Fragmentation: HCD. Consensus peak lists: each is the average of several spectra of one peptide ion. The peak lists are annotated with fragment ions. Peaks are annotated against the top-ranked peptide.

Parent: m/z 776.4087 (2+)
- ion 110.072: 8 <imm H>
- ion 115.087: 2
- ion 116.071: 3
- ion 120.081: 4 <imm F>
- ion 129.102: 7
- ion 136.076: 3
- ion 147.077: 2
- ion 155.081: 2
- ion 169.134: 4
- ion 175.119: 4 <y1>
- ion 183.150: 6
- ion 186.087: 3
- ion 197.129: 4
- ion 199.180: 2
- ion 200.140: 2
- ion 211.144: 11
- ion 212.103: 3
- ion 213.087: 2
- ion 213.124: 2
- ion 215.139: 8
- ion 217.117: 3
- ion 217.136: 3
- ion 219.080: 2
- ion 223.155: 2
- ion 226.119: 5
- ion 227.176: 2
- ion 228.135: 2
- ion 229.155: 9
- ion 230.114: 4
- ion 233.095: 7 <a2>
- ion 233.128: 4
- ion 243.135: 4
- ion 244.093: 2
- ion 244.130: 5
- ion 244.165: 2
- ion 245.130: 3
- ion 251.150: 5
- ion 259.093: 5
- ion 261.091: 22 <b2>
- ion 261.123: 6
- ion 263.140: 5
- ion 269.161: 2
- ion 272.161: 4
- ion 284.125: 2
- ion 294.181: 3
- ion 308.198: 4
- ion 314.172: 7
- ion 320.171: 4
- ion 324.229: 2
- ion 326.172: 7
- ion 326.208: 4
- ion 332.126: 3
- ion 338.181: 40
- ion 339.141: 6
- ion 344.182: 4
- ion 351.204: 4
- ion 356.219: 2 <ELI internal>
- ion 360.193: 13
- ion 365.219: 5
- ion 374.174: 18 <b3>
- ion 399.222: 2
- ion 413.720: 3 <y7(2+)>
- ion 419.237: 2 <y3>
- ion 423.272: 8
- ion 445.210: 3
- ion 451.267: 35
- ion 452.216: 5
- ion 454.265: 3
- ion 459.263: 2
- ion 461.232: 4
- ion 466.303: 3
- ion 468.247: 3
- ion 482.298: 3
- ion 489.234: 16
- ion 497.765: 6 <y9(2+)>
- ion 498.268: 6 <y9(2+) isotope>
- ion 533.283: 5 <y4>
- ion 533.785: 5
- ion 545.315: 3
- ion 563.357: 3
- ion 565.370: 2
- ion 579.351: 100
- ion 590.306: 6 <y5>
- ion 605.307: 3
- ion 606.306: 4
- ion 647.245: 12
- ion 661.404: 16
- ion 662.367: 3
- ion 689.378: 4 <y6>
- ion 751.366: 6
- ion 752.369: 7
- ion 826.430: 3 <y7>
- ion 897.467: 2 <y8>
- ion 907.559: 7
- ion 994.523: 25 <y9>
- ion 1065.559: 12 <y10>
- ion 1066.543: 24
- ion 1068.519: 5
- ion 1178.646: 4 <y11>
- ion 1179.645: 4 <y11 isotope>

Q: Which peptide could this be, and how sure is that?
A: MELIAPAHVGNPFR - 99%

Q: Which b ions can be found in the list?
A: b2 and b3.

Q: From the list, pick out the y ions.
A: y1, y3, y4, y5, y6, y7, y8, y9, y10 and y11.